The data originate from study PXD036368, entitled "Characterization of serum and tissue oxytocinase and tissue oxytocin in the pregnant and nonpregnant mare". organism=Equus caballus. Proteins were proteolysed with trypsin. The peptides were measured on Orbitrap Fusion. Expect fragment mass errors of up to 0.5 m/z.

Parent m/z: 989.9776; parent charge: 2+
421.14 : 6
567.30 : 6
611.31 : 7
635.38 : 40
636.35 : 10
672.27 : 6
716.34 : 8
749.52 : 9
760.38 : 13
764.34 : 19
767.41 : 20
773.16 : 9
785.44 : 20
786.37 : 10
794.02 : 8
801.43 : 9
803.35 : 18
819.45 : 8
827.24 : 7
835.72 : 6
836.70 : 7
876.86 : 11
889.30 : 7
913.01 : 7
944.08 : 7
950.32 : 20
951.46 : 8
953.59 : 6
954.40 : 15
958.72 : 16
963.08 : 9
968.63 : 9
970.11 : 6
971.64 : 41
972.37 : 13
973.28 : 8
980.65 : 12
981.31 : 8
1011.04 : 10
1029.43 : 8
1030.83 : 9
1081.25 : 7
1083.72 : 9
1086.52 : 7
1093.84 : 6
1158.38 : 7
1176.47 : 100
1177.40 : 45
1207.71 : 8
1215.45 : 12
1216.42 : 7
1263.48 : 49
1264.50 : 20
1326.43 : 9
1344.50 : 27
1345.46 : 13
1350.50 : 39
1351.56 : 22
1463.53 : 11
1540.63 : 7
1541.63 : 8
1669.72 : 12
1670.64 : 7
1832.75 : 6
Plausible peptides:
1. ILDSSLSSPEGEEPVEYK (almost certain, 99%)
Modifications: none
Mass error: -0.6 ppm
Explained intensity: 67%
Backbone bonds with an ion: 13 of 17
Species: Equus caballus
Observed mass: 1977.941 Da
Residues whose order the peaks leave open: P9-E10, P14-V15
Marked peaks: 421.14 -> y3-H2O+, 611.31 -> b6-H2O+, 635.38 -> y5+, 636.35 -> y5+ isotope, 716.34 -> b7+, 764.34 -> y6+, 785.44 -> b8-H2O+, 786.37 -> b8-H2O+ isotope, 803.35 -> b8+, 819.45 -> y15++, 876.86 -> y16++, 950.32 -> y8+, 951.46 -> y8+ isotope, 980.65 -> parent-H2O++, 1029.43 -> b10+, 1086.52 -> b11+, 1158.38 -> y10-H2O+, 1176.47 -> y10+, 1177.40 -> y10+ isotope, 1215.45 -> b12+, 1216.42 -> b12+ isotope, 1263.48 -> y11+, 1264.50 -> y11+ isotope, 1326.43 -> b13-H2O+, 1344.50 -> b13+, 1345.46 -> b13+ isotope, 1350.50 -> y12+, 1351.56 -> y12+ isotope, 1463.53 -> y13+, 1540.63 -> b15+, 1541.63 -> b15+ isotope, 1669.72 -> b16+, 1670.64 -> b16+ isotope, 1832.75 -> b17+